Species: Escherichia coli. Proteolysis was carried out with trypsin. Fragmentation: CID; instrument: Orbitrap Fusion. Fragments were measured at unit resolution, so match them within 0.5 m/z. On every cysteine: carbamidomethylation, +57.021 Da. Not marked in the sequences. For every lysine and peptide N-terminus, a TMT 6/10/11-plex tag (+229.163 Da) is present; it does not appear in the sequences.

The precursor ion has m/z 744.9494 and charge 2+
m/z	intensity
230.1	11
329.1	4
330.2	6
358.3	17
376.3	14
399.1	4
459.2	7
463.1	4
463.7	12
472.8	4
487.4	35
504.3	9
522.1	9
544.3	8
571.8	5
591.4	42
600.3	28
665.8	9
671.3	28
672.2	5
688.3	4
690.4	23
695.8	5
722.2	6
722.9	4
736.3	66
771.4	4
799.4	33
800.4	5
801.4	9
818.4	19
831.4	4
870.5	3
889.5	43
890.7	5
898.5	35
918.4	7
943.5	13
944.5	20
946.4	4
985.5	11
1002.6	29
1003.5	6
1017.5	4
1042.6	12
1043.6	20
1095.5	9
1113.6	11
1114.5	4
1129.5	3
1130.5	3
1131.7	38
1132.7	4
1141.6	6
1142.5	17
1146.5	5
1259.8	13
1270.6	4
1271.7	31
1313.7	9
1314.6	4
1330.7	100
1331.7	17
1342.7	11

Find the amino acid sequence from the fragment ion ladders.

The neutral mass calculated from the precursor m/z 744.9494 and charge 2+ is 1487.884 Da.

Start at 19.018 (water plus a proton) and follow the y series from the C-terminus:
y1 376.3: +357.3 = K(+229.16)
y2 504.3: +128.0 = Q
y3 591.4: +87.1 = S
y4 690.4: +99.0 = V
y5 818.4: +128.0 = Q
y6 889.5: +71.1 = A
y7 1002.6: +113.1 = L/I
y8 1131.7: +129.1 = E
Taking the last y ion from MH+ leaves 357.2 = Q with the terminal +229.16

For the b series, read from the N-terminus and start from a proton (1.007):
b1 358.3: +357.3 = Q with the terminal +229.16
b2 487.4: +129.1 = E
b3 600.3: +112.9 = L/I
b4 671.3: +71.0 = A
b5 799.4: +128.1 = Q
b6 898.5: +99.1 = V
b7 985.5: +87.0 = S
b8 1113.6: +128.1 = Q
Last b ion to MH+ minus water: 357.3 = K(+229.16)

Result: QELAQVSQK, 1487.871 Da (calculated). Note that the steps do not separate L from I.

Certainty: secure, 99%
Interpreted peaks:
m/z 330.2: a1
m/z 358.3: b1
m/z 376.3: y1
m/z 459.2: a2
m/z 487.4: b2
m/z 504.3: y2
m/z 591.4: y3
m/z 600.3: b3
m/z 671.3: b4
m/z 672.2: b4 13C
m/z 690.4: y4
m/z 736.3: precursor-H2O(2+)
m/z 771.4: a5
m/z 799.4: b5
m/z 801.4: y5-NH3
m/z 818.4: y5
m/z 870.5: a6
m/z 889.5: y6
m/z 890.7: y6 13C
m/z 898.5: b6
m/z 985.5: b7
m/z 1002.6: y7
m/z 1003.5: y7 13C
m/z 1095.5: b8-H2O
m/z 1113.6: b8
m/z 1114.5: b8 13C
m/z 1131.7: y8
m/z 1132.7: y8 13C